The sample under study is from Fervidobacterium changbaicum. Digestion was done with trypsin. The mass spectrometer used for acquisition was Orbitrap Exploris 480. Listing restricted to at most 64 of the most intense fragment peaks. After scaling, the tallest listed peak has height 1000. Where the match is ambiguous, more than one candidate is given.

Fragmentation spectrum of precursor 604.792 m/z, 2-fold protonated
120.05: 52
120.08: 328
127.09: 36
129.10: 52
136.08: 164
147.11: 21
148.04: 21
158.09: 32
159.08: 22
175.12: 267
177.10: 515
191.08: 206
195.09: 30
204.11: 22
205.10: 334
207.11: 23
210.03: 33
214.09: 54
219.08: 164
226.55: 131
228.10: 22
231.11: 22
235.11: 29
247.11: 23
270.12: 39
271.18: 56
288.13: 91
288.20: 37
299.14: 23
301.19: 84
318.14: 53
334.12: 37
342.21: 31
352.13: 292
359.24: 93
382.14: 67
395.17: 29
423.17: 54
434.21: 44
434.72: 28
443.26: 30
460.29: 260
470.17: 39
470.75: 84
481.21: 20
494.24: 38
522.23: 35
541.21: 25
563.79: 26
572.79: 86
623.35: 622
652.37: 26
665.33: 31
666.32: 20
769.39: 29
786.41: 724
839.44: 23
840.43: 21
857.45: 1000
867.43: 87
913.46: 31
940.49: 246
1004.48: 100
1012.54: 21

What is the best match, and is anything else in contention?
GFM[Oxidation]AYYTALR
Posterior probability: 99%

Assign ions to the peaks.
immonium F = 120.08 | immonium Y = 136.08 | y1-NH3 = 158.09 | y1 = 175.12 | a2 = 177.10 | int(M[Oxidation]A-CO) = 191.08 | b2 = 205.10 | int(AY-CO) = 207.11 | int(M[Oxidation]A) = 219.08 | int(AY) = 235.11 | y2-NH3 = 271.18 | b3-CH4SO = 288.13 | y2 = 288.20 | b3-H2O = 334.12 | y3-NH3 = 342.21 | b3 = 352.13 | y3 = 359.24 | int(M[Oxidation]AY) = 382.14 | a4 = 395.17 | b4 = 423.17 | y4-NH3 = 443.26 | y4 = 460.29 | y8-NH3^2 = 494.24 | b5-CH4SO = 522.23 | precursor-CH4SO^2 = 572.79 | y5 = 623.35 | y6-NH3 = 769.39 | y6 = 786.41 | y7-H2O = 839.44 | y7-NH3 = 840.43 | y7 = 857.45 | y8-CH4SO = 940.49 | y8 = 1004.48

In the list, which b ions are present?
b2, b3 and b4.

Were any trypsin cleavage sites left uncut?
No site was missed.